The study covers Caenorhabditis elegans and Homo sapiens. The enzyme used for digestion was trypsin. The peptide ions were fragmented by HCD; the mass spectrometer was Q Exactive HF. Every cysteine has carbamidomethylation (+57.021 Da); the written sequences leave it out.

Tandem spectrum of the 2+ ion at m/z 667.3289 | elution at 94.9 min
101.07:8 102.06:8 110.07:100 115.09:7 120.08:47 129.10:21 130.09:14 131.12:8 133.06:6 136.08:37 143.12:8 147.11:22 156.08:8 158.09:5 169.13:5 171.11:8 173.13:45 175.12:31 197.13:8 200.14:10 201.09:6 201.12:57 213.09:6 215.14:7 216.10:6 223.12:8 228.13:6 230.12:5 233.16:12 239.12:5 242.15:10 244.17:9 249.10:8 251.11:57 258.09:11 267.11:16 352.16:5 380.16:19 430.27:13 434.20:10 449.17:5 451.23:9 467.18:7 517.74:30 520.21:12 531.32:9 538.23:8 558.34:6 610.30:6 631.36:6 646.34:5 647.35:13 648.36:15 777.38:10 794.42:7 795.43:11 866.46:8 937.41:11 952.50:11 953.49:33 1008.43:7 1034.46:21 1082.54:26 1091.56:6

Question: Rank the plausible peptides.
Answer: SIVPCMDTPSVK, probability 99%

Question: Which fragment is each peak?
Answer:
ion	m/z
b2+	201.12
a2+	173.13
y9++	517.74
y1+	147.11
y9+	1034.46
y1-H2O+	129.10
y1-NH3+	130.09
y4+	430.27
y8+	937.41
y7+	777.38
y5+	531.32
y6+	646.34

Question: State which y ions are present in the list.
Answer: y1, y4, y5, y6, y7, y8 and y9.

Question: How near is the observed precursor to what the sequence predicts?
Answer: m/z (calc) = 667.3282; error = +1.1 ppm.

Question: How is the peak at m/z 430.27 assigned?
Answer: m/z 430.27, ion y4+, the last 4 residues (PSVK), charge 1+.